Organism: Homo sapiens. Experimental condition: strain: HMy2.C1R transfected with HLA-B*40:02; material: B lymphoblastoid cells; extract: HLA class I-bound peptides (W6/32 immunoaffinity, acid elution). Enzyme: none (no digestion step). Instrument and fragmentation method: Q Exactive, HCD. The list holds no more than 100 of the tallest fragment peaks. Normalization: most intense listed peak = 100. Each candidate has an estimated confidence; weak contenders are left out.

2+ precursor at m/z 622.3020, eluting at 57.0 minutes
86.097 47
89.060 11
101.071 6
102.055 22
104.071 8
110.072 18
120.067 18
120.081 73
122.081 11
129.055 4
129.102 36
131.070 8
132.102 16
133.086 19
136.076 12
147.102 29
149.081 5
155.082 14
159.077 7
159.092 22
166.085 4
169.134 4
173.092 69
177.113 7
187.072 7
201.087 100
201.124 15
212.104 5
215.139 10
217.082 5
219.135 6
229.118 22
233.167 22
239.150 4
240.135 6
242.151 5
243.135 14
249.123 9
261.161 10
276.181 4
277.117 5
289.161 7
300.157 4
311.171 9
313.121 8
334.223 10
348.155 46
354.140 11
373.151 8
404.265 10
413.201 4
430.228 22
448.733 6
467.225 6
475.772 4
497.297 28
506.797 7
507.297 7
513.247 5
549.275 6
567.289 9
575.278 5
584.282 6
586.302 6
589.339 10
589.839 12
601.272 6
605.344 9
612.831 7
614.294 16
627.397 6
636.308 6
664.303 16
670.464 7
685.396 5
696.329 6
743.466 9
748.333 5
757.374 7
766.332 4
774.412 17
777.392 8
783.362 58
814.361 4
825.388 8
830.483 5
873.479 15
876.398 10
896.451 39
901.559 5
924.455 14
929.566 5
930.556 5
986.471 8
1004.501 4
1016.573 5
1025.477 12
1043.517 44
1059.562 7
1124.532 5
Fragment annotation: 120.067 y1 +T; 219.135 y2 +V; 430.228 y4 +PN; 567.289 y5 +H; 696.329 y6 +E; 783.362 y7 +S; 896.451 y8 +L; 448.733 y8^2; 1043.517 y9 +F; 201.087 b2 +AE; 348.155 b3 +F; 814.361 b7; 1025.477 b9 +PN; 513.247 b9^2; 1124.532 b10 +V; 102.055 y1-H2O; 201.124 y2-H2O; 413.201 y4-NH3; 549.275 y5-H2O; 766.332 y7-NH3; 173.092 a2; 212.104 internal-PN; 217.082 internal-SE; 233.167 internal-FL-CO; 249.123 internal-EF-CO; 261.161 internal-FL; 277.117 internal-EF; 311.171 internal-PNV; 354.140 internal-SEH; 467.225 internal-LSEH; 86.097 imm(L/I); 110.072 imm(H); 120.081 imm(F)
Match: AEFLSEHPNVT
ID confidence: 99%
Chemical formula: C55H82N14O19 | Precursor error: +1.1 ppm | Explained intensity: 53% | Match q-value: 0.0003